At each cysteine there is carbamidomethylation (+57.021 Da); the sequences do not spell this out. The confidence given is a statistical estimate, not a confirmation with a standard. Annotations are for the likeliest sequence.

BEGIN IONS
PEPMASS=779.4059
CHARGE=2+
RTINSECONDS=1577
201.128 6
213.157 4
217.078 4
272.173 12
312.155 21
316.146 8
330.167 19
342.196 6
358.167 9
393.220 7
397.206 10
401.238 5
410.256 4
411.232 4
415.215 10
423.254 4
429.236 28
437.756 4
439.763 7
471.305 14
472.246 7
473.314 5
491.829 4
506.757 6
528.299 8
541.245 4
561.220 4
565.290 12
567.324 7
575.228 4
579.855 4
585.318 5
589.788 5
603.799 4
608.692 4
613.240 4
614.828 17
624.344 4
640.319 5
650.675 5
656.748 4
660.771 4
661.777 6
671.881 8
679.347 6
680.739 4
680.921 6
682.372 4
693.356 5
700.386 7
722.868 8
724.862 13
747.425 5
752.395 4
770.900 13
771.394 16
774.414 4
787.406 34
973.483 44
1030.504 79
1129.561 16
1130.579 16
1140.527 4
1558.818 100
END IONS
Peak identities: y2 272.173, y4 471.305, y6 700.386, y7 787.406, y8 973.483, y9 1030.504, y10 1129.561, y10^2 565.290, y11^2 614.828, y12^2 679.347, y13^2 722.868, b3 330.167, b4 429.236, b5 528.299, b6 585.318, b7 771.394, y6-18 682.372, y9-18^2 506.757, b3-18 312.155, b4-18 411.232, b6-18 567.324, b11-18 1140.527, a4 401.238, prec-17^2 770.900
Rank 1: ISEVVGWSNDAKPR (99%)
Modified residues: none
Calculated monoisotopic mass: 1556.7947 Da
Intensity explained: 54%
Backbone bonds with an ion: 10 of 13
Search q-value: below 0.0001
Protein: L-sorbosone dehydrogenase (CCNA_00817, A0A0H3C4N5)
Protein positions: 53-66
Protein's organism: Caulobacter vibrioides
Observed mass: 1556.797 Da

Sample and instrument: Species of origin: Caulobacter vibrioides NA1000. The proteins underwent trypsin digestion. Instrument = timsTOF Pro.